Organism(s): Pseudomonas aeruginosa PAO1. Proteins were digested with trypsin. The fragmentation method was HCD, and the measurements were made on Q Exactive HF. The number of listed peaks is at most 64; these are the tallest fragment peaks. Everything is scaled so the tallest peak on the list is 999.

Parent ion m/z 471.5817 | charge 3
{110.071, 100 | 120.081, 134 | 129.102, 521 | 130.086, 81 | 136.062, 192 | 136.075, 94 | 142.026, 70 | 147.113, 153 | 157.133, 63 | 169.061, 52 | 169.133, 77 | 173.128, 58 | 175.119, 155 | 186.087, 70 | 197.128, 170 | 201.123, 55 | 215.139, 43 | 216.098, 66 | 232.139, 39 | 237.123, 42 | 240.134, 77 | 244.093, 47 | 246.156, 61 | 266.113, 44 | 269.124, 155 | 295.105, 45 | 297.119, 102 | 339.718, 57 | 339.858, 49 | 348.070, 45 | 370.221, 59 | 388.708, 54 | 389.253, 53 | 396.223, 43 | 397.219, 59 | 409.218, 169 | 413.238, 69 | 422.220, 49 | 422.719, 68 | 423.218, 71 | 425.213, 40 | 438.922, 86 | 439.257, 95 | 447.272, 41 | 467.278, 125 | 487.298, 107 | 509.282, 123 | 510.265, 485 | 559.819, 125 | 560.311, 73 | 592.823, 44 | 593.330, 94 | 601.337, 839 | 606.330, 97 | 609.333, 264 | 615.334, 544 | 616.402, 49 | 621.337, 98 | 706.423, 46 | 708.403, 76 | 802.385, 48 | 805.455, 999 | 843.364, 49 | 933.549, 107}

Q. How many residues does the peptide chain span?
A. 12 residues long.

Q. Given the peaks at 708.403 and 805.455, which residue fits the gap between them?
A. Gap 97.052: proline (P), residue mass 97.053.

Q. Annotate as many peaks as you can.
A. {"y1": 175.119, "y2": 246.156, "y3": 409.218, "y4": 510.265, "y5": 609.333, "y6": 708.403, "y7": 805.455, "y8": 933.549, "y8^2": 467.278, "y10^2": 559.819, "b2": 295.105, "y11-H3PO4^2": 601.337, "b2-H3PO4": 197.128, "b7-H3PO4": 706.423, "precursor-H3PO4^3": 438.922, "internal VT-CO": 173.128, "internal GQ": 186.087, "internal VT": 201.123, "Imm-Y": 136.075, "precursor-H3PO4^3 13C": 439.257}

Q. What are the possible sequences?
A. IT[+79.9663]GQKPVVTYAR
Conf.: very high